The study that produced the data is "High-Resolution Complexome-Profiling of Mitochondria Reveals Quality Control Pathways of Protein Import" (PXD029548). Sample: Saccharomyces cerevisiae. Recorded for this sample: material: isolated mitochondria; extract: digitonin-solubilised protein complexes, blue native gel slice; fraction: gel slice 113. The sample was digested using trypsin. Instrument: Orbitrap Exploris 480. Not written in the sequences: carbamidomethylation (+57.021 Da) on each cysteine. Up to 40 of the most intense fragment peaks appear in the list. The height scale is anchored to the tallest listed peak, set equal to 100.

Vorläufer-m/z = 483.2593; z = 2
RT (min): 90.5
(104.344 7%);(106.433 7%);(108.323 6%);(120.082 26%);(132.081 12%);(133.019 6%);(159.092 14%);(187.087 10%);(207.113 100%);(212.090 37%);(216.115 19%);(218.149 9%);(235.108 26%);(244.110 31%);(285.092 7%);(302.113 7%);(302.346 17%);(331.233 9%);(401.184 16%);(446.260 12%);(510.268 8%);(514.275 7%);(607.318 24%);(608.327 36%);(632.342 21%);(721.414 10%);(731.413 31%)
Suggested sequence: SFVWDLAK (99%)
Chemical formula: C47H68N10O12 | Calculated monoisotopic mass: 964.5018 Da | Precursor mass error: +2.3 ppm | Matched intensity: 53% | Organism: Saccharomyces cerevisiae | Order taken from the database: S1-F2, A7-K8
Marked peaks:
* 218.149 = y2 +AK
* 331.233 = y3 +L
* 446.260 = y4 +D
* 632.342 = y5 +W
* 731.413 = y6 +V
* 235.108 = b2 +SF
* 207.113 = a2
* 302.113 = int(WD)
* 401.184 = int(VWD)
* 120.082 = imm. F
* 159.092 = imm. W